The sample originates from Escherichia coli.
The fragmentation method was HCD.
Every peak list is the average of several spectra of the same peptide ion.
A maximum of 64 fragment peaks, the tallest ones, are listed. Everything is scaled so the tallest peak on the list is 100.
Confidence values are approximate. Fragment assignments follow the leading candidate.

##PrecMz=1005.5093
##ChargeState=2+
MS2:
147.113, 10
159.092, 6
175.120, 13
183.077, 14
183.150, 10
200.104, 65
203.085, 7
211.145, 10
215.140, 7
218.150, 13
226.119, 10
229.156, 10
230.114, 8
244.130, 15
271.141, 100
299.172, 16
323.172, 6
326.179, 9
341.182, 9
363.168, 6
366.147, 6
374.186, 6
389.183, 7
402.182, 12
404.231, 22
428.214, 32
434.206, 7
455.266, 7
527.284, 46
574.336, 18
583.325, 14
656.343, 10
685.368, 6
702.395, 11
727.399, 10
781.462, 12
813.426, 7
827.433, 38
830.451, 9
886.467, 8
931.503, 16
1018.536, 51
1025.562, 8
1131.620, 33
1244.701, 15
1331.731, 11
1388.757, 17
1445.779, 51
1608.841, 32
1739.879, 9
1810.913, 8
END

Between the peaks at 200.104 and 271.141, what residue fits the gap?
A difference of 71.037 is observed; it matches alanine (A), residue mass 71.037.

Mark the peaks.
147.113 [y1 +K], 218.150 [y2 +A], 404.231 [y3 +W], 574.336 [y5 +GL], 702.395 [y6 +Q], 830.451 [y7 +Q], 931.503 [y8 +T], 1018.536 [y9 +S], 1131.620 [y10 +L], 1244.701 [y11 +L], 1331.731 [y12 +S], 1388.757 [y13 +G], 1445.779 [y14 +G], 1608.841 [y15 +Y], 1739.879 [y16 +M], 1810.913 [y17 +A], 200.104 [b2 +AQ], 271.141 [b3 +A], 402.182 [b4 +M], 685.368 [y6-NH3], 813.426 [y7-NH3], 183.077 [b2-NH3], 374.186 [a4], 203.085 [int AM], 230.114 [int TQ], 299.172 [int QGL], 366.147 [int AMY], 159.092 [immonium W]

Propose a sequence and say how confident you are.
{"AQAMYGGSLLSTQQGLWAK": 0.99}